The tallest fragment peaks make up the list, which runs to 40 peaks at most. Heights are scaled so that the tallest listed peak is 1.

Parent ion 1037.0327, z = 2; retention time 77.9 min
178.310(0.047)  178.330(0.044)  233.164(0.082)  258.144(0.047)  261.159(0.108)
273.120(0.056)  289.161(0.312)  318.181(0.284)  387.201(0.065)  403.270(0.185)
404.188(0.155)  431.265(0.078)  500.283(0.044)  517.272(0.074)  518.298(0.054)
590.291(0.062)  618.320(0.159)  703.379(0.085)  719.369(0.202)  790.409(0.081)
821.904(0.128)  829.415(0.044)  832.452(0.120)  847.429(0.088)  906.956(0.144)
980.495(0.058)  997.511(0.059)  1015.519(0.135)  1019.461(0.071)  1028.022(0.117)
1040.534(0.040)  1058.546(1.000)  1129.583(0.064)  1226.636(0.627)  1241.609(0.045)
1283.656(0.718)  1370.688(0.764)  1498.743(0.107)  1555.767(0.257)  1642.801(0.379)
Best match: LFGISGQSGPAPELTTLDGGR
Confidence in the match: 0.50
Other possibilities: IFGISGQSGPAPELTTLDGGR (0.50)
I/L variants: identical fragment masses.
Precursor neutral mass: 2072.051 Da
Peak labels under the best match: y3 289.161, y4 404.188, y5 517.272, y6 618.320, y7 719.369, y8 832.452, y10 1058.546, y11 1129.583, y12 1226.636, y13 1283.656, y14 1370.688, y15 1498.743, y16 1555.767, y17 1642.801, y17(2+) 821.904, y19(2+) 906.956, y20(2+) 980.495, b2 261.159, b3 318.181, b4 431.265, b5 518.298, b7 703.379, b8 790.409, b9 847.429, b11 1015.519, b13 1241.609, y10-18 1040.534, b5-18 500.283, b9-18 829.415, b11-18 997.511, a2 233.164, a4 403.270, parent-18(2+) 1028.022, internal-GIS 258.144, internal-SGQ 273.120

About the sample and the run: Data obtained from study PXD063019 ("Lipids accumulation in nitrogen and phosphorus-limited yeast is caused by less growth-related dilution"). The study's record names Yarrowia lipolytica and Rhodotorula toruloides. Sample conditions: strain: IFO0880; material: cells; method: label-free data-dependent acquisition, Orbitrap Fusion Lumos. The peptides come from proteins digested with trypsin. Fragmentation technique: HCD.